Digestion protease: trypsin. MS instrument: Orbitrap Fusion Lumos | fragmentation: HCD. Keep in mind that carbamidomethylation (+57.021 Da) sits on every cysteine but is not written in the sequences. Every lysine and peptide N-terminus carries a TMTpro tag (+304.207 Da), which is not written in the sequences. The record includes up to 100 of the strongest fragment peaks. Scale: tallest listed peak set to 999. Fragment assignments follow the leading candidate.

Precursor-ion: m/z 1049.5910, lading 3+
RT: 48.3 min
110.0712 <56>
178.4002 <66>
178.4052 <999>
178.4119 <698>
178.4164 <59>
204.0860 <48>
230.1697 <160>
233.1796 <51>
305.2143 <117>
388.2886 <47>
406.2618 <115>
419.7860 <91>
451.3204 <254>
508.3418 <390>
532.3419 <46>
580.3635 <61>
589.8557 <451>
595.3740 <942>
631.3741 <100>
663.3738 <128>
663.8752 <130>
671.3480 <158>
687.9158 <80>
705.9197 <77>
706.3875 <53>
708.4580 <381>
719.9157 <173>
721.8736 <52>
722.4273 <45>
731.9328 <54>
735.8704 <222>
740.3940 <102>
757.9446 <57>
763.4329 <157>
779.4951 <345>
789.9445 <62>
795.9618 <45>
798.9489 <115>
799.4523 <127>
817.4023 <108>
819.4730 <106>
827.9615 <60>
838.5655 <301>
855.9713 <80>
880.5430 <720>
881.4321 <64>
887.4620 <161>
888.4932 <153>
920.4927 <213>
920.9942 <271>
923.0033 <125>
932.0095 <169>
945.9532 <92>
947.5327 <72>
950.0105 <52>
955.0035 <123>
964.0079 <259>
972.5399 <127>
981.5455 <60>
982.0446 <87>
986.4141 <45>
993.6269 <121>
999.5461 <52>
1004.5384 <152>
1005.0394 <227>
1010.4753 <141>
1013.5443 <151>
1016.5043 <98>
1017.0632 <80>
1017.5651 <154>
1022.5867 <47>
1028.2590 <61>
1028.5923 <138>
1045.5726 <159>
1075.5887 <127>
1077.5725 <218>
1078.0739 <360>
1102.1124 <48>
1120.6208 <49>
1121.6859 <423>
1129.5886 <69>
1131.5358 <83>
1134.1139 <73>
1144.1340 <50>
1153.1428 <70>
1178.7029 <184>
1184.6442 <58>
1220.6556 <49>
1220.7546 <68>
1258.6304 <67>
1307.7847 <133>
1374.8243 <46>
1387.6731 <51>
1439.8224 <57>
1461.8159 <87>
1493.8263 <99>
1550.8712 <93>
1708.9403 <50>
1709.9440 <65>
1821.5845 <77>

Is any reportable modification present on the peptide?
Yes, list oxidation on M6.

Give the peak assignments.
{"595.3740": "y3", "880.5430": "y6", "589.8557": "b5^2", "1121.6859": "y9", "508.3418": "y2", "708.4580": "y4", "1078.0739": "b16^2 isotope", "779.4951": "y5", "838.5655": "b2", "920.9942": "b12^2 isotope", "964.0079": "b13^2", "451.3204": "y1", "1005.0394": "b14-H2O^2 isotope", "1077.5725": "b16^2", "920.4927": "b12^2", "1178.7029": "b5", "719.9157": "b7^2", "763.4329": "b8^2", "1004.5384": "b14-H2O^2", "1013.5443": "b14^2", "1028.5923": "precursor-CH4SO^3 isotope", "1307.7847": "y11", "663.8752": "b6^2 isotope", "663.3738": "b6^2", "799.4523": "b9^2 isotope", "955.0035": "b13-H2O^2", "993.6269": "y7", "305.2143": "tag ion", "798.9489": "b9^2", "406.2618": "b1", "1550.8712": "y14", "419.7860": "b2^2", "855.9713": "b11^2", "1134.1139": "b17^2", "1220.7546": "y10", "1709.9440": "y16 isotope", "789.9445": "b9-H2O^2", "1028.2590": "precursor-CH4SO^3", "1184.6442": "b18^2", "1708.9403": "y16", "1374.8243": "b7-CH4SO", "532.3419": "b4^2"}

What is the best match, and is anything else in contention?
- TKPQDM(ox)ISAGGESVAGITAISGK (firm)

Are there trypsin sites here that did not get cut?
None were missed.

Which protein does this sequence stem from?
Calpastatin (CAST, P20810), residues 101 to 123.

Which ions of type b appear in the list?
b1, b2, b4, b5, b6, b7, b8, b9, b11, b12, b13, b14, b16, b17 and b18.

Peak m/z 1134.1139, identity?
The signal at m/z 1134.1139 is annotated b17^2: the first 17 residues (TKPQDMISAGGESVAGI), charge 2+.